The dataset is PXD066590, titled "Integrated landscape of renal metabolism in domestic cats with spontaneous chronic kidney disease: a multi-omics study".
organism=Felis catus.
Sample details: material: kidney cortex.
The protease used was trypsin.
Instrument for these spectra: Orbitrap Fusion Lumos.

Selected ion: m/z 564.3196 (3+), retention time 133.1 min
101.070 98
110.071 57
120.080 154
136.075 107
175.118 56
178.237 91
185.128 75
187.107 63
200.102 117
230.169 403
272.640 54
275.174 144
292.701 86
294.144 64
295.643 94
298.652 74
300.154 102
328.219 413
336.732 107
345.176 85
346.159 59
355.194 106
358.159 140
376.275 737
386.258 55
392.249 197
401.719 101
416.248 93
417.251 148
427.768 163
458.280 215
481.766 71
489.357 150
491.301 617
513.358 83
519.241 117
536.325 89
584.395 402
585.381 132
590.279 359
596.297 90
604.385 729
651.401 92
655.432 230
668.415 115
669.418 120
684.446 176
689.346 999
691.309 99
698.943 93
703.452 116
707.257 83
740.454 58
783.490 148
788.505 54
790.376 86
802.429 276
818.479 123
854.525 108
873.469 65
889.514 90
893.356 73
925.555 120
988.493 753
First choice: (tmt)-C(cam)EAVIADVLDK(tmt)
Match confidence: 0.99
Molecular formula: C68[13C]8H129N15[15N]2O23S
Calculated monoisotopic mass: 1689.9377 Da
Matched intensity: 49%
Bond coverage: 9 of 10
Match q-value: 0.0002
From protein: Hydroxysteroid 17-beta dehydrogenase 4 (HSD17B4, A0ABI7YI61)
Precursor neutral mass: 1689.937 Da
Residues the ladder does not order: C1-E2
Explained peaks:
ion	m/z
internal IA	185.13
whole tag	230.17
internal EAV	300.15
y1	376.28
y2	491.30
b2	519.24
b3	590.28
y3	604.39
b4	689.35
y4	703.45
b5	802.43
y5	818.48
b6	873.47
y6	889.51
b7	988.49
Further peaks fit a co-eluting peptide: (tmt)-LVAAAQAALA, 2+, precursor 564.35. Ions: b3 513.36, b4 584.40, b5 655.43, b6 783.49, b7 854.53